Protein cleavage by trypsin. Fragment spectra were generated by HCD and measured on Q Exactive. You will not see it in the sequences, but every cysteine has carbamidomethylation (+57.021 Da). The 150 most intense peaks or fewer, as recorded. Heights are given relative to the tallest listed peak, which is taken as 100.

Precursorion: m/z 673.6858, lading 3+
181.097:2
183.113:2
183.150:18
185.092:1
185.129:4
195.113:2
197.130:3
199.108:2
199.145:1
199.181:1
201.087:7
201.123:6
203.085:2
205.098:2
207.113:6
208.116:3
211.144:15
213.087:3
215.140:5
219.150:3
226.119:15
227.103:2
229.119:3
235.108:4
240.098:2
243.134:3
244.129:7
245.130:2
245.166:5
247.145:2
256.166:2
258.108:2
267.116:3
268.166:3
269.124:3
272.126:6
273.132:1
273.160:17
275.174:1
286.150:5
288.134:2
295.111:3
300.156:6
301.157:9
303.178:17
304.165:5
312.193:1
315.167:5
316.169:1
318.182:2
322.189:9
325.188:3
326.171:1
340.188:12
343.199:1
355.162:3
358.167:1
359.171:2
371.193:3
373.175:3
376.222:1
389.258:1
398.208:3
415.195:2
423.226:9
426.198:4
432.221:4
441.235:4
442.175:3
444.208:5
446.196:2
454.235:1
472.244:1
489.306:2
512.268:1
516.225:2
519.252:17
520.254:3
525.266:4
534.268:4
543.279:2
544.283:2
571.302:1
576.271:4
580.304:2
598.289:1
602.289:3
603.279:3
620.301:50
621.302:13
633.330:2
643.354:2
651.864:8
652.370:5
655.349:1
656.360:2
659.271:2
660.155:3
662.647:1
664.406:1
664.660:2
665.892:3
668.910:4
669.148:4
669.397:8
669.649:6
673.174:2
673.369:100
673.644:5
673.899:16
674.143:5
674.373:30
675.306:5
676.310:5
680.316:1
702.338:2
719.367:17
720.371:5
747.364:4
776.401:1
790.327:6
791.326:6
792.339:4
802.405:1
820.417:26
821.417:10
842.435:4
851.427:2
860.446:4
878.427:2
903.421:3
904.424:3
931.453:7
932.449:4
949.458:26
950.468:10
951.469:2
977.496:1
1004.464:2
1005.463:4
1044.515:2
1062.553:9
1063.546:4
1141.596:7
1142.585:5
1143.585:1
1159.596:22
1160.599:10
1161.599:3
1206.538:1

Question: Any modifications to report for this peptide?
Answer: Negative.

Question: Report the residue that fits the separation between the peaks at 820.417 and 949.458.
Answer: A gap of 129.041 fits glutamate (E), residue mass 129.043.

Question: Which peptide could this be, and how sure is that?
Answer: ATAAEVFGLPLETVTSEQR
P(correct): 0.99

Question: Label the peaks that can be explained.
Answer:
620.301: y5
820.417: y7
949.458: y8
1159.596: y10
183.150: int. LP-CO
303.178: y2
719.367: y6
519.252: y4
226.119: b3-H2O
211.144: int. LP
621.302: y5 isotope
340.188: int. PLE
821.417: y7 isotope
950.468: y8 isotope
1160.599: y10 isotope
1062.553: y9
244.129: b3
201.087: int. AE
931.453: y8-H2O
1141.596: y10-H2O
201.123: int. TV
300.156: int. AEV
272.126: int. AAE
304.165: int. VFG
444.208: b5
215.140: int. LE-CO
315.167: b4
720.371: y6 isotope
286.150: y2-NH3
432.221: y3
441.235: int. PLET
860.446: b9
932.449: y8-H2O isotope
426.198: b5-H2O
842.435: b9-H2O
747.364: b8
525.266: b6-H2O
602.289: y5-H2O
373.175: int. TAAE
1161.599: y10 2nd isotope
243.134: int. LE
520.254: y4 isotope
603.279: y5-NH3
229.119: int. EV
371.193: int. AAEV
268.166: int. GLP
219.150: int. VF-CO
543.279: b6
258.108: int. EQ
205.098: int. FG
183.113: int. TV-H2O
318.182: int. FGL
702.338: y6-NH3
240.098: int. EQ-H2O
247.145: int. VF
415.195: y3-NH3
580.304: y10 2+
951.469: y8 2nd isotope
571.302: y10-H2O 2+
273.132: int. AAE isotope
802.405: y7-H2O
316.169: b4 isotope

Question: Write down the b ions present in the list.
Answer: b3, b4, b5, b6, b8 and b9.

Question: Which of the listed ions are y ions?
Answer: y2, y3, y4, y5, y6, y7, y8, y9 and y10.

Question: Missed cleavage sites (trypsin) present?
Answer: None.